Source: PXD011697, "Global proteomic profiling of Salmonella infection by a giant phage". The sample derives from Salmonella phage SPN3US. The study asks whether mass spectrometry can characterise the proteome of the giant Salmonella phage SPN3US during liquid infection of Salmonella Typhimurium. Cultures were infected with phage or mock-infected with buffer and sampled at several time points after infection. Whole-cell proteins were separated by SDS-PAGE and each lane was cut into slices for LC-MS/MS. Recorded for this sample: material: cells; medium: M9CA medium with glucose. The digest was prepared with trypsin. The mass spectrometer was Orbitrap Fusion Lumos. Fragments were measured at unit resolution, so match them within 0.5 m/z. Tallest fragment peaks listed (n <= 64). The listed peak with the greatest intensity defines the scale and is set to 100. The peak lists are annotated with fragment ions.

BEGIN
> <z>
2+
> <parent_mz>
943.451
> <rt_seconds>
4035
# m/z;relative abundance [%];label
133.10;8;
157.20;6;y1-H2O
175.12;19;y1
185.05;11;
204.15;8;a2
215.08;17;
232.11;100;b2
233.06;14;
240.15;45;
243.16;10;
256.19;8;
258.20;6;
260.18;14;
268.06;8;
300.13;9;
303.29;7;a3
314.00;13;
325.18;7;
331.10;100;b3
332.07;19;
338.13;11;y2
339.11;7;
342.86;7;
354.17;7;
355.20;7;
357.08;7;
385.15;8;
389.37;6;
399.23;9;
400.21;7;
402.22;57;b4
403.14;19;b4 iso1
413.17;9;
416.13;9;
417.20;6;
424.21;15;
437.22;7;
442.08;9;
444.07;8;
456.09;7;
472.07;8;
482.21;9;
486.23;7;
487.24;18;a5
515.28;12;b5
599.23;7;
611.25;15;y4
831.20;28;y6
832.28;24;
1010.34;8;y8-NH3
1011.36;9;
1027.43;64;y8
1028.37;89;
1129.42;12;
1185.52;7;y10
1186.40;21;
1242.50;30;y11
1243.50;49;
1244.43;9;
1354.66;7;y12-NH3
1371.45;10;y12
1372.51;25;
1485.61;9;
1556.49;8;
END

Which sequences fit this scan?
1. AC(cam)VALEGGTPVGYC(cam)LYR (99%)